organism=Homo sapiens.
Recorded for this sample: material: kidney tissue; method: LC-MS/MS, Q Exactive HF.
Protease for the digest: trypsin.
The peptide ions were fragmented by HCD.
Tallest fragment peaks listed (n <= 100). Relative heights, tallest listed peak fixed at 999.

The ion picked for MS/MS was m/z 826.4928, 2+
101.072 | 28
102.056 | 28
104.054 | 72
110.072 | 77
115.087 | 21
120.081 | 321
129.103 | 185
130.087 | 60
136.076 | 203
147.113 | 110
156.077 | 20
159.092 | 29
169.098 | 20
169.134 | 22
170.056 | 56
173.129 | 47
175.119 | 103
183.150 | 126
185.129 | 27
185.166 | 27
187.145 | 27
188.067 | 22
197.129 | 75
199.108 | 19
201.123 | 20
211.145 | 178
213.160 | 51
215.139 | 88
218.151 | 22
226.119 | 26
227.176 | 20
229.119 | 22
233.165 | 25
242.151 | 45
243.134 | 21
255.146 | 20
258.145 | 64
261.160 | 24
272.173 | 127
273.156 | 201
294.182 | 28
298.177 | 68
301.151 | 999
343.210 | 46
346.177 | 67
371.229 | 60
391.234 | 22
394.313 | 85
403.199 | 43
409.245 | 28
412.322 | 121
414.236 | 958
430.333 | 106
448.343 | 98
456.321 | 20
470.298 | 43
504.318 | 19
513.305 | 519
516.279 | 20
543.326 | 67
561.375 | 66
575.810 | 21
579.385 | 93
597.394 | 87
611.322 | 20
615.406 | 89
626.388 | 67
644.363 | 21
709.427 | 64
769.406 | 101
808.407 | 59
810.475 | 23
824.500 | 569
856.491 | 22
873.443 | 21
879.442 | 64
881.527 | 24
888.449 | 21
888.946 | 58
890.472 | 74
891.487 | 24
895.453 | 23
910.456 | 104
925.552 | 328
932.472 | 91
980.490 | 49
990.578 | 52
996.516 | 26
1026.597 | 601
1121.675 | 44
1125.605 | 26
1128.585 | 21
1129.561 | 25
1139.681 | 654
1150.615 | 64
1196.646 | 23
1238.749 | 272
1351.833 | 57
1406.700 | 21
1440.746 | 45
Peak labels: [(175.119, "y1"), (272.173, "y2"), (343.210, "y3"), (543.326, "y5"), (824.500, "y8"), (1026.597, "y10"), (1139.681, "y11"), (1238.749, "y12"), (1351.833, "y13"), (188.067, "b2"), (301.151, "b3"), (414.236, "b4"), (513.305, "b5"), (626.388, "b6"), (255.146, "y2-NH3"), (1121.675, "y11-H2O"), (170.056, "b2-H2O"), (709.427, "b7-H2O"), (810.475, "b8-H2O"), (273.156, "a3"), (169.098, "internal AP"), (173.129, "internal SL-CO"), (183.150, "internal PL-CO"), (185.129, "internal LA"), (185.166, "internal LV-CO"), (187.145, "internal LT-CO"), (197.129, "internal LT-H2O"), (199.108, "internal TP"), (201.123, "internal SL"), (211.145, "internal PL"), (213.160, "internal LV"), (215.139, "internal LT"), (227.176, "internal LL")]
Best candidate: (carb)-SGLLVLTTPLASLAPR
Probability: 99%
Modifications: carbamylation on the N-terminus
Elemental formula: C74H130N20O22
Calculated monoisotopic mass: 1650.9669 Da
Precursor mass error: +2.5 ppm
Precursor neutral mass: 1650.971 Da